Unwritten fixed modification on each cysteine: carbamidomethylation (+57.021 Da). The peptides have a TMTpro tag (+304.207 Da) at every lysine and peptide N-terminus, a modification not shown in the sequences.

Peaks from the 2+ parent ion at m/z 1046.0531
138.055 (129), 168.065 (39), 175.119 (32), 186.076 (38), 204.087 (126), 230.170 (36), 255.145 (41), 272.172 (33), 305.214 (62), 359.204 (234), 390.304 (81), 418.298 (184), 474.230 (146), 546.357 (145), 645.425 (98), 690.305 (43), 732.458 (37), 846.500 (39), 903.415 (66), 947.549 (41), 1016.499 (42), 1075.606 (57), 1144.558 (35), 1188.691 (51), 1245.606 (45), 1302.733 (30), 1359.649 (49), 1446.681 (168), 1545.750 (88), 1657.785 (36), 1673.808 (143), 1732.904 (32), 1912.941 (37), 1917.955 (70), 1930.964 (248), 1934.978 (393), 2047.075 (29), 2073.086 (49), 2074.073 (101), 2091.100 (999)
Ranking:
1) IQVSNTQINVTDDSPR - confident
Modified residues: only the fixed ones; Molecular formula: C81[13C]7H148N24[15N]2O32; Theoretical neutral mass: 2090.0929 Da; Mass error: -0.6 ppm; Bond coverage: 14 of 15; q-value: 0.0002; Source protein: Similar to CG31653-PA, isoform CRA_a (Bltp3b, A6IFS5); Organism: Rattus norvegicus
Marked peaks:
138.055 129 ?
168.065 39 ?
175.119 32 y1
186.076 38 ?
204.087 126 ?
230.170 36 ?
255.145 41 y2-NH3
272.172 33 y2
305.214 62 cleaved tag
359.204 234 y3
390.304 81 a1
418.298 184 b1
474.230 146 y4
546.357 145 b2
645.425 98 b3
690.305 43 y6
732.458 37 b4
846.500 39 b5
903.415 66 y8
947.549 41 b6
1016.499 42 y9
1075.606 57 b7
1144.558 35 y10
1188.691 51 b8
1245.606 45 y11
1302.733 30 b9
1359.649 49 y12
1446.681 168 y13
1545.750 88 y14
1657.785 36 ?
1673.808 143 y15
1732.904 32 b13
1912.941 37 ?
1917.955 70 ?
1930.964 248 ?
1934.978 393 ?
2047.075 29 ?
2073.086 49 ?
2074.073 101 ?
2091.100 999 precursor

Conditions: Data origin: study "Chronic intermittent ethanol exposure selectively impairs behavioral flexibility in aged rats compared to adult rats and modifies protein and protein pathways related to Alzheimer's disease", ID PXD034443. The material is from Rattus norvegicus. Sample details: material: hippocampus; time: young adult (8 weeks old at start); tmt mix: ethanol gavage and water gavage rats; fraction: 22. Enzyme: trypsin. Source instrument: Q Exactive HF.